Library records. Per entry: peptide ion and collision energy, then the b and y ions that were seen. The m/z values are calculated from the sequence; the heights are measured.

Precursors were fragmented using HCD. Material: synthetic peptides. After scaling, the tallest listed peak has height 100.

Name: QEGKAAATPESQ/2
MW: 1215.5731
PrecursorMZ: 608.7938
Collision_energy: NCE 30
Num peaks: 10
147.08 66 y1
234.11 100 y2
258.11 13 b2
460.20 92 y4
561.25 20 y5
656.34 7 b7
757.38 27 b8
959.48 9 y10
983.48 18 b10
1070.51 16 b11

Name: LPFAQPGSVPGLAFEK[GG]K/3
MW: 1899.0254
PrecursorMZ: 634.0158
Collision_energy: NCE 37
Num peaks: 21
147.11 7 y1
211.14 14 b2
358.21 11 b3
368.70 2 y5^2
389.25 92 y2
425.25 2 y6^2
429.25 22 b4
453.76 1 y7^2
502.28 52 y8^2
518.29 40 y3
557.31 100 b5
654.36 3 b6
665.36 75 y4
711.38 16 b7
736.40 80 y5
798.41 26 b8
849.48 28 y6
897.48 21 b9
906.50 62 y7
1003.56 75 y8
1051.56 11 b11

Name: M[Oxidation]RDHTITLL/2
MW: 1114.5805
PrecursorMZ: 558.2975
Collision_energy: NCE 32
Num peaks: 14
132.10 8 y1
245.19 23 y2
278.62 15 b4^2
329.14 100 b5^2
346.23 5 y3
385.68 41 b6^2
419.17 5 b3
436.21 87 b7^2
492.75 18 b8^2
556.23 31 b4
657.28 28 b5
770.36 31 b6
871.41 21 b7
984.49 3 b8

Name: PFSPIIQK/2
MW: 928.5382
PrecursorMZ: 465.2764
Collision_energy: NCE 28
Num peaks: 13
147.11 29 y1
245.13 45 b2
275.17 17 y2
299.70 4 y5^2
332.16 28 b3
388.26 17 y3
429.21 1 b4
501.34 2 y4
542.30 20 b5
598.39 48 y5
655.38 11 b6
685.42 100 y6
832.49 58 y7